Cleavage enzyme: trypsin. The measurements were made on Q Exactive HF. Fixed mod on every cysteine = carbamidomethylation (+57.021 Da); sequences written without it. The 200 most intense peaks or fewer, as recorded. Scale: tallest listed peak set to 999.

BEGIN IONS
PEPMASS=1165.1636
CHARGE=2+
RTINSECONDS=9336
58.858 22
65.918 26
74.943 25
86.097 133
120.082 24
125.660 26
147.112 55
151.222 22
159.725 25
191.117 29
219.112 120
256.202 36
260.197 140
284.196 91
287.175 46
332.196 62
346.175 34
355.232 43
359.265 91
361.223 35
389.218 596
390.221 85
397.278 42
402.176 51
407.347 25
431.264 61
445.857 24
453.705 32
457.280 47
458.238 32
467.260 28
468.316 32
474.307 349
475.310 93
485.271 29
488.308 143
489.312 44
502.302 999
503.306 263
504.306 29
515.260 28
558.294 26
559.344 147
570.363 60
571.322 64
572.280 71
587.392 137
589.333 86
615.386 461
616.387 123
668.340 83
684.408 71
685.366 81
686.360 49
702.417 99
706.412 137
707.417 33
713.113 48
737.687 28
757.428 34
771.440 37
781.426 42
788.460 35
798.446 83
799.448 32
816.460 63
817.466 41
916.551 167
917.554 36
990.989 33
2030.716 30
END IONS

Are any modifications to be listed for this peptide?
None to report.

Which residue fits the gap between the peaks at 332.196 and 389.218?
The distance between the peaks is 57.022, which fits the residue mass of glycine (G), 57.021.

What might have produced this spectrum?
1) AFIGIISNPVNSTVPIFAEVLK 0.99

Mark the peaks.
m/z 86.097: imm. L/I
m/z 120.082: imm. F
m/z 147.112: y1+
m/z 191.117: a2+
m/z 219.112: b2+
m/z 260.197: y2+
m/z 284.196: internal IGI
m/z 332.196: b3+
m/z 359.265: y3+
m/z 361.223: a4+
m/z 389.218: b4+
m/z 390.221: b4+ isotope
m/z 397.278: internal IGII
m/z 431.264: internal FIGI
m/z 457.280: internal VPIF
m/z 474.307: a5+
m/z 475.310: a5+ isotope
m/z 488.308: y4+
m/z 489.312: y4+ isotope
m/z 502.302: b5+
m/z 503.306: b5+ isotope
m/z 504.306: b5+ 2nd isotope
m/z 558.294: internal PIFAE
m/z 559.344: y5+
m/z 587.392: a6+
m/z 615.386: b6+
m/z 616.387: b6+ isotope
m/z 684.408: b7-H2O+
m/z 702.417: b7+
m/z 706.412: y6+
m/z 707.417: y6+ isotope
m/z 757.428: y14++
m/z 788.460: a8+
m/z 798.446: b8-H2O+
m/z 799.448: b8-H2O+ isotope
m/z 816.460: b8+
m/z 817.466: b8+ isotope
m/z 916.551: y8+
m/z 917.554: y8+ isotope

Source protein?
Malate dehydrogenase (CNAG_03225, J9VXN5), residues 134 to 155.

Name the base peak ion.
Ion: b5+. m/z: 502.302. Corresponds to the first 5 residues (AFIGI), charge 1+.

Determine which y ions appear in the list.
y1, y2, y3, y4, y5, y6, y8 and y14.

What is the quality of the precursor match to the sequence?
Error in ppm: +1.4 (calculated m/z 1165.1619).